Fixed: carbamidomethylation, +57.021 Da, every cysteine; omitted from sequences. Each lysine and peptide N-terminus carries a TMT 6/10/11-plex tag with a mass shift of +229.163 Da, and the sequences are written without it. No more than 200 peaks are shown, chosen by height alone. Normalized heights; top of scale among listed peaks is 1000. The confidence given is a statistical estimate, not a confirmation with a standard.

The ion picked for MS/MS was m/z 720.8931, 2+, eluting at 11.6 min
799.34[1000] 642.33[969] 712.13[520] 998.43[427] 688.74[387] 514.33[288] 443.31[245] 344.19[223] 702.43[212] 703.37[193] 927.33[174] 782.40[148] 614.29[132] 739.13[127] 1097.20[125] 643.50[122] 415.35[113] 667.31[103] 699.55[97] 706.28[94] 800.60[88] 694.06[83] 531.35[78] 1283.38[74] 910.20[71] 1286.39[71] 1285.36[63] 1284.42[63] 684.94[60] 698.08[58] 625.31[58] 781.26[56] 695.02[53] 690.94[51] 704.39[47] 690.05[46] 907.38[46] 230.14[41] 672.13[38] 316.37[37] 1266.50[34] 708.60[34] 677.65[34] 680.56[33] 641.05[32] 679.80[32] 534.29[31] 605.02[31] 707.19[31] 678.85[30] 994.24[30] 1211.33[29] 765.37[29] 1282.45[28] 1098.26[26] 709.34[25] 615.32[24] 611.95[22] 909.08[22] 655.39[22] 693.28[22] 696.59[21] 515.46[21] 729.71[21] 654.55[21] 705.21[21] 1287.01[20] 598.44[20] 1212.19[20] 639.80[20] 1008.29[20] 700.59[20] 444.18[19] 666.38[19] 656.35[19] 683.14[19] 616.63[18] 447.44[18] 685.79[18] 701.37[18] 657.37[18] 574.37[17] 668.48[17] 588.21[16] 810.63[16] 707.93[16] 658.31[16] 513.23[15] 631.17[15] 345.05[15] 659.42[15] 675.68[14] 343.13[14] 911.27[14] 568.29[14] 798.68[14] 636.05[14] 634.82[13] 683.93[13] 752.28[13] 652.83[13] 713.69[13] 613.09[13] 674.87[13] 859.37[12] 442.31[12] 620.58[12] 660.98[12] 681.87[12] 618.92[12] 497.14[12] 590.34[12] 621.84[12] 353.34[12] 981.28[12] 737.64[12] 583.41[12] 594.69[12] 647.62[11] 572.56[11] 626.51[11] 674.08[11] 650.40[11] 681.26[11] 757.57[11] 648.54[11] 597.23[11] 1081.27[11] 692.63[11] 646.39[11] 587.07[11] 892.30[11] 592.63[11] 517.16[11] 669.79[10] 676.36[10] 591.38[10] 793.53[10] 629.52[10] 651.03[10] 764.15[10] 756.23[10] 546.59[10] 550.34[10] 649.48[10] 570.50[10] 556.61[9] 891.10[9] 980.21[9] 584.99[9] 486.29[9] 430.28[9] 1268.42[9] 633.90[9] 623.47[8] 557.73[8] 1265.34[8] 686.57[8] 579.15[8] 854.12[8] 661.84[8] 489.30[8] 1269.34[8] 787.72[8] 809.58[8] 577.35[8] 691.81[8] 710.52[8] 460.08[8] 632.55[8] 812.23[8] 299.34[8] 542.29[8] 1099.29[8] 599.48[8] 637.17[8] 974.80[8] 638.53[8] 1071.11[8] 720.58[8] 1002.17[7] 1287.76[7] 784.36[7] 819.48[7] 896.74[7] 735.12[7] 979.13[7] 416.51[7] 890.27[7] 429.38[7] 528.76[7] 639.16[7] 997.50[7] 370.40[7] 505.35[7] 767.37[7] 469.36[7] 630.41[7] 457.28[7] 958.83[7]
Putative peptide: NVAQPPASSQGR [firm, 99%]
Mods: only the fixed ones | Chemical formula: C57[13C]4H102N19[15N]O20 | Intensity explained: 55% | Cleavages seen: 7 of 11 | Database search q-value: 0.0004 | Protein match: Protein lin-28 homolog B (LIN28B, Q6ZN17) | Position in protein: 168-179
What each peak is: [(799.34, "y8"), (642.33, "b4"), (712.13, "prec-H2O²⁺"), (998.43, "y10"), (514.33, "b3"), (443.31, "b2"), (344.19, "b1"), (702.43, "y7"), (927.33, "y9"), (782.40, "y8-NH3"), (614.29, "a4"), (739.13, "b5"), (643.50, "b4+i"), (415.35, "a2"), (625.31, "b4-NH3"), (781.26, "y8-H2O"), (907.38, "b7"), (1266.50, "b11"), (534.29, "y5"), (515.46, "b3+i"), (444.18, "b2+i")]

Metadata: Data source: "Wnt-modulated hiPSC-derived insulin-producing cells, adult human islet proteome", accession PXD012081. In terms of species, the sample is from Homo sapiens. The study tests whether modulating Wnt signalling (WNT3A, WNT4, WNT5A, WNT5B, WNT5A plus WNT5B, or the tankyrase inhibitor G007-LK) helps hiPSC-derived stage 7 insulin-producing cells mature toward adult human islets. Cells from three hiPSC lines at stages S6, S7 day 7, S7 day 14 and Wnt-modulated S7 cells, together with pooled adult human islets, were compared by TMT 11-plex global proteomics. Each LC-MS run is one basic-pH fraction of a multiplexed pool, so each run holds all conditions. Recorded for this sample: run type: fraction series; material: hiPSC-derived pancreatic endocrine cells and adult pancreatic islets (mixed in TMT pool); extract: basic pH reversed-phase peptide fraction. Proteolytic enzyme: trypsin. Instrument = Orbitrap Fusion; fragmentation = CID. MS2 resolution: low (0.5 m/z tolerance).